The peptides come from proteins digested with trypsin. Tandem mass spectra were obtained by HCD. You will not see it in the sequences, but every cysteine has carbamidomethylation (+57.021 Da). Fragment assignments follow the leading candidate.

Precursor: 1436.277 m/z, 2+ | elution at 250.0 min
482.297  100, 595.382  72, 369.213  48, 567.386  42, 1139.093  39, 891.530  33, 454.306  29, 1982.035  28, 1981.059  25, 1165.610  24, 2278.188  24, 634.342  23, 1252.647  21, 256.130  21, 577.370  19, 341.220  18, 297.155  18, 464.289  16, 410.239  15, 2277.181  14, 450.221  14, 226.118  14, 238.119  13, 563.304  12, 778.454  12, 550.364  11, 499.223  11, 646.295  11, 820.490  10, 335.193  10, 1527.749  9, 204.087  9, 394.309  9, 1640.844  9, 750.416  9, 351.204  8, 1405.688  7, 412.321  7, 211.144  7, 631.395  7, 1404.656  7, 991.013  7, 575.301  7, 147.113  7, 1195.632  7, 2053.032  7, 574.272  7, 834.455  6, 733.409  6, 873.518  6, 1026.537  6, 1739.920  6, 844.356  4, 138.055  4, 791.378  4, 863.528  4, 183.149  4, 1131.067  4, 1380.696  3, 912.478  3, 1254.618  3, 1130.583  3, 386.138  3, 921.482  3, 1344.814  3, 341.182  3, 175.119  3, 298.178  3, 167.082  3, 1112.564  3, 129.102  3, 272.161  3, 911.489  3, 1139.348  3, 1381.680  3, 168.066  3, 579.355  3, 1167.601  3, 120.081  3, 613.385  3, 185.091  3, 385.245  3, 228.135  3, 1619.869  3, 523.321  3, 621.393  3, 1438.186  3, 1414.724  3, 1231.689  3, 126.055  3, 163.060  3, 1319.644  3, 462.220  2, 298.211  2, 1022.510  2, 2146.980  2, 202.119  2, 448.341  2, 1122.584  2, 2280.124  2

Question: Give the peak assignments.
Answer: 147.113: y1+ +K, 335.193: y3+ +TS, 450.221: y4+ +D, 563.304: y5+ +L, 634.342: y6+ +A, 733.409: y7+ +V, 834.455: y8+ +T, 921.482: y9+ +S, 1165.610: y11+ +PF, 1252.647: y12+ +S, 1380.696: y13+ +Q, 1640.844: y15+ +LF, 1739.920: y16+ +V, 991.013: y19++ +PGS, 1026.537: y20++ +A, 2277.181: y22+ +PQ, 1139.093: y22++, 1195.632: y23++ +L, 211.144: b2+ +LP, 298.178: b3+ +S, 369.213: b4+ +A, 482.297: b5+ +L, 595.382: b6+ +L, 820.490: b8+ +PQ, 891.530: b9+ +A, 129.102: y1-H2O+, 1130.583: y22-NH3++, 351.204: b4-H2O+, 464.289: b5-H2O+, 577.370: b6-H2O+, 873.518: b9-H2O+, 183.149: a2+, 341.220: a4+, 454.306: a5+, 567.386: a6+, 167.082: PS-H2O internal, 185.091: PS internal, 226.118: PQ internal, 238.119: PSA-H2O internal, 256.130: PSA internal, 272.161: SAL internal, 297.155: PQA internal, 298.211: ALL internal, 341.182: PGSV internal, 385.245: SALL internal, 410.239: LPQA internal, 120.081: imm(F), 2278.188: y22+ M+1

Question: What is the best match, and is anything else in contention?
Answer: LPSALLPQAPGSVLFQSPFSTVALDTSK (prob. 0.99)

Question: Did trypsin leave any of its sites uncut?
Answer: None.

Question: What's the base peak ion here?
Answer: At m/z 482.297: b5+, corresponding to the first 5 residues (LPSAL), charge 1+.